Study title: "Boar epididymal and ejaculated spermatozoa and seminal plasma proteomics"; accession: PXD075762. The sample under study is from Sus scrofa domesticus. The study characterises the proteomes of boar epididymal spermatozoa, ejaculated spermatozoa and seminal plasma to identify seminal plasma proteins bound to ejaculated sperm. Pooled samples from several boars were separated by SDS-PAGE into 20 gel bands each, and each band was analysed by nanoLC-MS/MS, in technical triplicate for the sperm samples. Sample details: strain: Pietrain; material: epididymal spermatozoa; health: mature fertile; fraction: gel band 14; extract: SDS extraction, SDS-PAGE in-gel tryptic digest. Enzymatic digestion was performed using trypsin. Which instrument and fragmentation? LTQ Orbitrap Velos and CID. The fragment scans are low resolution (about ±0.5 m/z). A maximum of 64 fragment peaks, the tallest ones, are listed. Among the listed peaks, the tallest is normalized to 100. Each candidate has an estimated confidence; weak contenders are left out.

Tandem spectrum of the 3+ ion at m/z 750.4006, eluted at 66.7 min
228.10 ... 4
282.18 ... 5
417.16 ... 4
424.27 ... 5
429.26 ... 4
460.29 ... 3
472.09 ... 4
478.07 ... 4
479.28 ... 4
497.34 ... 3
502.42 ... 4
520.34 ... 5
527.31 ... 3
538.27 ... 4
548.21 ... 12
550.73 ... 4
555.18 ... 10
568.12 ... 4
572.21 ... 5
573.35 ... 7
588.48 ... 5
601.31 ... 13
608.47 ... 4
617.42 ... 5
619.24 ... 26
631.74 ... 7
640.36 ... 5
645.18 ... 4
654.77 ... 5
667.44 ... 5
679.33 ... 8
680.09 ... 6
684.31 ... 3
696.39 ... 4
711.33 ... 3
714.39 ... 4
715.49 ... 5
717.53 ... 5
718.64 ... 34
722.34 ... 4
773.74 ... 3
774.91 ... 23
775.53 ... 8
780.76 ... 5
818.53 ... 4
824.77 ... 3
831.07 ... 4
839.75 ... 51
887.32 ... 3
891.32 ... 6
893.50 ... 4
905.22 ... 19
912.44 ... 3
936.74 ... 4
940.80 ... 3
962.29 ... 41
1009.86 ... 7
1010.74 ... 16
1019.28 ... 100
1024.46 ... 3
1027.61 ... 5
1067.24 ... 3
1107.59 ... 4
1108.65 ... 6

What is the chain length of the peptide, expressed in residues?
Number of residues: 21.

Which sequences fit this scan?
VLNNMEIGASLFDKEGATIVK - secure, 99%

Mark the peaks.
b4-NH3 (424.27) | y4 (460.29) | b5-NH3 (555.18) | b5 (572.21) | y6 (588.48) | b6-NH3 (684.31) | y14(2+) (718.64) | y15(2+) (774.91) | y16(2+) (839.75) | y17(2+) (905.22) | y18(2+) (962.29) | y19(2+) (1019.28) | y10 (1107.59)

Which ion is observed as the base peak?
Peak at m/z 1019.28, assigned y19(2+): the last 19 residues (NNMEIGASLFDKEGATIVK), charge 2+.

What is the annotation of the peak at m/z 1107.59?
m/z 1107.59 is due to y10, that is, the last 10 residues (FDKEGATIVK), charge 1+.

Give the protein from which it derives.
Phosphoglycerate kinase 2 (PGK2, Q6RI85), residues 247 to 267.

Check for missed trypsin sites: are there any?
Yes: after K14 (1 in all).